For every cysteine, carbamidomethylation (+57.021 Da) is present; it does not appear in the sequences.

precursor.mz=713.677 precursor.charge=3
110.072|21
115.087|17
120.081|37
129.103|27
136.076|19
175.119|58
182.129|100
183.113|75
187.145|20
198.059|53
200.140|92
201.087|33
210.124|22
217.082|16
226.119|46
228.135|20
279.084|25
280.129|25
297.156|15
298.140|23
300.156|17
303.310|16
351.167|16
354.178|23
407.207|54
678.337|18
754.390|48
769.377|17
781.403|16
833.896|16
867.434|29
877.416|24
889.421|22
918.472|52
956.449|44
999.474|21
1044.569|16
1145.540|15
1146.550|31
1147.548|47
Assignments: 175.119: y1, 407.207: y3, 678.337: y5, 769.377: y13++, 833.896: y14++, 877.416: y15++, 956.449: y17++, 228.135: b2, 889.421: y7-NH3, 1146.550: y10-NH3, 210.124: b2-H2O, 297.156: b3-H2O, 298.140: b3-NH3, 200.140: a2
Match: QVSASELCTSGILDRDTMR (good, 90%)
PTMs: only the fixed ones; Explained intensity: 36%; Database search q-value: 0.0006; Source protein: Epiplakin (Eppk1, Q8R0W0); Protein's organism: Mus musculus; Precursor neutral mass: 2138.009 Da; Order not fixed by the main ion series: Q1-V2, S3-A4, L7-D14, R15-D16, T17-M18

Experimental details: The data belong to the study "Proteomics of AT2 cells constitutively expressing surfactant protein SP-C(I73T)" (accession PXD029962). Origin (species): Mus musculus. Recorded for this sample: strain: C57BL/6J; material: isolated lung alveolar type 2 cells; genotype: wild type (WT/CreERT). Proteins were digested with trypsin. Acquisition: HCD on Q Exactive HF.